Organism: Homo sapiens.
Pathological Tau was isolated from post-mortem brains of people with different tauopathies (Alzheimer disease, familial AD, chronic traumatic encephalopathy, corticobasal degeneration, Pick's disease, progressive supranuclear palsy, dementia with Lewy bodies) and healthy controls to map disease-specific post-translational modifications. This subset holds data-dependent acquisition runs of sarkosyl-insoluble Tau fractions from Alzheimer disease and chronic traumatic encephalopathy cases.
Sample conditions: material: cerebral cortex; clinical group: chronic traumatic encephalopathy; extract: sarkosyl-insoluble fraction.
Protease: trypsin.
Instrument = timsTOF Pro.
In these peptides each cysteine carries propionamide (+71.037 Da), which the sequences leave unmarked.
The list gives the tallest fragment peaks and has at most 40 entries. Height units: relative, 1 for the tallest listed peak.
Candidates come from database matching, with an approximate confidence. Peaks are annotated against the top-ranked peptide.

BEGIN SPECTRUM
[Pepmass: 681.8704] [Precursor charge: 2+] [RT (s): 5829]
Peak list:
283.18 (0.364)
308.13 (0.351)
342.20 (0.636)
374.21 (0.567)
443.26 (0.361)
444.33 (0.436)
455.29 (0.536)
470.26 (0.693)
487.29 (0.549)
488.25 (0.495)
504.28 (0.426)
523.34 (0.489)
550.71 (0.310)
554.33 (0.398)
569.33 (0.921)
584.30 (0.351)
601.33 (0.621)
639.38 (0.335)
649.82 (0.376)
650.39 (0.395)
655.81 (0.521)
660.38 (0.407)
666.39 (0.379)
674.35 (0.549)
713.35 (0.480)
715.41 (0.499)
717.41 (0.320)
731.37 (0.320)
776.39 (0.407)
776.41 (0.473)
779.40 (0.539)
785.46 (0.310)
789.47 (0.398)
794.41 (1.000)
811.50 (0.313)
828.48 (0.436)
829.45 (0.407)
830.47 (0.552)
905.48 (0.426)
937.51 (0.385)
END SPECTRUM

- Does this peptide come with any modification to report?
  None to report.

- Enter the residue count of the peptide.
  Number of residues: 12.

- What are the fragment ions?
  308.13 -> y3 +GTM, 794.41 -> y7, 342.20 -> b3 +VIE, 455.29 -> b4 +I, 569.33 -> b5 +N, 666.39 -> b6 +P, 829.45 -> b7 +Y, 776.39 -> y7-H2O, 374.21 -> internal PYL, 470.26 -> internal IEIN, 487.29 -> internal PYLL, 488.25 -> internal INPY

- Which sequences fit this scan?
  1) VIEINPYLLGTM, 99%

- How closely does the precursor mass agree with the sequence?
  Against the calculated m/z of 681.8705, the error is -0.2 ppm.